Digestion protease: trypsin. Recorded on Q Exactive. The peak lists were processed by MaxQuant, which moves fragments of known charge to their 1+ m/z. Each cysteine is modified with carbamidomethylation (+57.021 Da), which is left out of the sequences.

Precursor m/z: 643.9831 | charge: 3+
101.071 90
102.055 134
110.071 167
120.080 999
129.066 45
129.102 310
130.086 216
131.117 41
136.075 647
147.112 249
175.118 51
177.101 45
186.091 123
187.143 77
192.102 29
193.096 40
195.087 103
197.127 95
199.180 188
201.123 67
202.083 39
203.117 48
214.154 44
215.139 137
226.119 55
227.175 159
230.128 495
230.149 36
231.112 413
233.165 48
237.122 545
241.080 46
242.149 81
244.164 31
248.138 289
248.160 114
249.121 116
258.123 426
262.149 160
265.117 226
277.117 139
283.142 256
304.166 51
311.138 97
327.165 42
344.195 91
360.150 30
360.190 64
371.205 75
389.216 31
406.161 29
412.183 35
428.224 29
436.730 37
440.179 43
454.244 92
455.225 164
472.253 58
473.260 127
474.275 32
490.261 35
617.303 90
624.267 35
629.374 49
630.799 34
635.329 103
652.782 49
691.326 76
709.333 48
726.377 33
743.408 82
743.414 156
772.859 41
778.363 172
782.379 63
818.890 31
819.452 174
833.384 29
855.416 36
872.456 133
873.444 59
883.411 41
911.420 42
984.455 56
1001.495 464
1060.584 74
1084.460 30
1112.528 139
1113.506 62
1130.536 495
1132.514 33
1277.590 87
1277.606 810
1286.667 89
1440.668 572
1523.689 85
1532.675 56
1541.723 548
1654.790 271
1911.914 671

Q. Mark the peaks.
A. a(1) (101.071) | imm(E) (102.055) | imm(F) (120.080) | y(1)-H2O (129.102) | y(1)-NH3 (130.086) | imm(Y) (136.075) | y(1) (147.112) | IT-CO internal (187.143) | IT-H2O internal (197.127) | IT internal (215.139) | PQ internal (226.119) | y(2)-H2O (230.149) | TY-CO internal (237.122) | a(2) (248.138) | y(2) (248.160) | FE-CO internal (249.121) | b(2)-H2O (258.123) | TY internal (265.117) | FE internal (277.117) | YF-CO internal (283.142) | YF internal (311.138) | PQT internal (327.165) | b(3)-H2O (371.205) | b(3) (389.216) | FEE internal (406.161) | TYF internal (412.183) | y(7)-NH3^2 (428.224) | y(7)^2 (436.730) | YFE internal (440.179) | b(4)-H2O (472.253) | b(4) (490.261) | y(5) (629.374) | y(10)-NH3^2 (630.799) | y(6)-NH3 (726.377) | y(6) (743.414) | b(6)-H2O (782.379) | y(13)-H2O^2 (818.890) | b(13)-NH3^2 (833.384) | y(7)-NH3 (855.416) | y(7) (872.456) | b(14)-H2O^2 (883.411) | b(7)-H2O (911.420) | y(8) (1001.495) | y(9)-H2O (1112.528) | y(9)-NH3 (1113.506) | y(9) (1130.536) | y(10) (1277.606) | y(11) (1440.668) | y(12)-H2O (1523.689) | y(12) (1541.723) | y(13) (1654.790)

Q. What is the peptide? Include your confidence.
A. {"QFITYFEEENRPQTK": "very high, 99%"}

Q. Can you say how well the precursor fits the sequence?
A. The m/z should be 643.9829 in theory, so the error is +0.3 ppm.

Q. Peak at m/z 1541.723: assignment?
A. The identity of the m/z 1541.723 peak is y(12): the last 12 residues (TYFEEENRPQTK), charge 1+.

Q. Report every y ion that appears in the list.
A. y1, y2, y5, y6, y7, y8, y9, y10, y11, y12 and y13.

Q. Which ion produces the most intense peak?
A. Peak at m/z 120.080, assigned imm(F): the immonium ion of phenylalanine.